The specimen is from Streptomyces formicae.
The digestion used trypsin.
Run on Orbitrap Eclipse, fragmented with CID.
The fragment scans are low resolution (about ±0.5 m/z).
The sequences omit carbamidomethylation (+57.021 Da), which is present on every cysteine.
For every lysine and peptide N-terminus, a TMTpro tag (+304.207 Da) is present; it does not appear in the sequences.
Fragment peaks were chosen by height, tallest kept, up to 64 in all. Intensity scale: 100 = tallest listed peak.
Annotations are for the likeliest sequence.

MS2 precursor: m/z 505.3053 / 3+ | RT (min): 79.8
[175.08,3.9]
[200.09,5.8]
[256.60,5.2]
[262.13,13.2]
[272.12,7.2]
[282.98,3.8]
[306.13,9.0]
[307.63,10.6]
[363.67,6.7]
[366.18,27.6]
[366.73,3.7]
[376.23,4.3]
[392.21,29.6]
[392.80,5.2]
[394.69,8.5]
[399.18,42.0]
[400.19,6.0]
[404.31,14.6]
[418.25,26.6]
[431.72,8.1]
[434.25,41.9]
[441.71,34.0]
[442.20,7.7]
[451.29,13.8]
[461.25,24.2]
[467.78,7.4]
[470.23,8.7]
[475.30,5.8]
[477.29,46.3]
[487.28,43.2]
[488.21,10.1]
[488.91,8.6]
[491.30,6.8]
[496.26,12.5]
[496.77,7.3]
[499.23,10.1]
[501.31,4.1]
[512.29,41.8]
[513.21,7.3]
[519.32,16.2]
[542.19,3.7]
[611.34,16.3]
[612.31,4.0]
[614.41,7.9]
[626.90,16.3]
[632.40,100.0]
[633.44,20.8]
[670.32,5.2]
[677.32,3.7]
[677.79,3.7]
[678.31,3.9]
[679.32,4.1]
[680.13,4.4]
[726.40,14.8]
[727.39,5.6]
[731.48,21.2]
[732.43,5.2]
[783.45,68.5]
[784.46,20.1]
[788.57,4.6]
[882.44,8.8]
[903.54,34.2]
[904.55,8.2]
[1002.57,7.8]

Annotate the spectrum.
y1 175.08, y2 262.13, y3 399.18, y3++ 200.09, y4 512.29, y4++ 256.60, y5 611.34, y5++ 306.13, y6 726.40, y6++ 363.67, y7 783.45, y7++ 392.21, y8 882.44, y8++ 441.71, b1 418.25, b2 519.32, b3 632.40, b4 731.48, b5 788.57, b5++ 394.69, b6 903.54, b7 1002.57, b9++ 626.90, b10++ 670.32, b2-H2O 501.31, b3-H2O 614.41, a2 491.30, y10+++ or b4++ 366.18, prec-H2O+++ 499.23, y3 isotope 400.19, y4 isotope 513.21, y5 isotope 612.31, b3 isotope 633.44, y6 isotope 727.39, b4 isotope 732.43, y7 isotope 784.46, b6 isotope 904.55

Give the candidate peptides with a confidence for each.
ITLVGDVLHSR [confident]

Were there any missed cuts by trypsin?
None.

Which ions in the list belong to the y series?
y1, y2, y3, y4, y5, y6, y7 and y8.

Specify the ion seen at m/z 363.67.
At m/z 363.67 the ion is y6++, which denotes the last 6 residues (DVLHSR), charge 2+.